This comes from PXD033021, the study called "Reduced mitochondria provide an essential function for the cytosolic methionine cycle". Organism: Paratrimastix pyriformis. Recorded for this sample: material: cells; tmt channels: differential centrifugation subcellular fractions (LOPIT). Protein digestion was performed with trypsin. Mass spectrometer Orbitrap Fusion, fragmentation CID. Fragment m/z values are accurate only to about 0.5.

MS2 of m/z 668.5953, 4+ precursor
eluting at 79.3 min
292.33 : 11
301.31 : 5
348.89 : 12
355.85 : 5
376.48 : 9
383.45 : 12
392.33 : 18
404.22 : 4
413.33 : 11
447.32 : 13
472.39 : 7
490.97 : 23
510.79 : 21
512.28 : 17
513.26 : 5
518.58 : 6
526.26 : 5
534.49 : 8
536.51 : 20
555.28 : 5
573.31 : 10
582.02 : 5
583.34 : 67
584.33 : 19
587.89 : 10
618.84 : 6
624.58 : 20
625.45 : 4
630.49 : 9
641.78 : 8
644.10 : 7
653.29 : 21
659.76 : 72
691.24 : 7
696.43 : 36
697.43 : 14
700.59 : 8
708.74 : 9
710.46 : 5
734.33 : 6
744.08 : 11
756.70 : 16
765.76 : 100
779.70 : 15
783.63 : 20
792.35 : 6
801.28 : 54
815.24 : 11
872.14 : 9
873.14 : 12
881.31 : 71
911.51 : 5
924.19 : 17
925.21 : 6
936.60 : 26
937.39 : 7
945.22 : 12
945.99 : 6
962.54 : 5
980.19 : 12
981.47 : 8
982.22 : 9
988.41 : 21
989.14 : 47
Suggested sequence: [TMT6plex]-APNALSQC[Carbamidomethyl]APQHLNDDHTALLR [very strong, 99%]
Modifications: a TMT 6/10/11-plex tag on the N-terminus and carbamidomethylation on C8 | Chemical formula: C110[13C]4H184N35[15N]O36S | Precursor mass error: +0.8 ppm | Matched intensity: 59% | Bonds covered: 12 of 21 | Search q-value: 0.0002 | Protein: Highly reducing polyketide synthase sdnO (PAPYR_8743, A0ABQ8UFG9) | Location: 932-953 | Organism: Paratrimastix pyriformis
What each peak is: 301.31: b(1); 355.85: y(6)++; 413.33: y(7)++; 472.39: y(4); 510.79: y(13)+++; 512.28: b(3); 513.26: b(3) isotope; 573.31: y(5); 583.34: b(4); 584.33: b(4) isotope; 587.89: y(15)+++; 630.49: y(16)+++; 659.76: y(17)+++; 696.43: b(5); 697.43: b(5) isotope; 710.46: y(6); 744.08: b(12)-H2O++; 765.76: y(13)++; 783.63: b(6); 801.28: y(14)++; 881.31: y(15)++; 911.51: b(7); 924.19: b(15)++; 945.22: y(16)++; 981.47: b(16)++; 988.41: y(17)++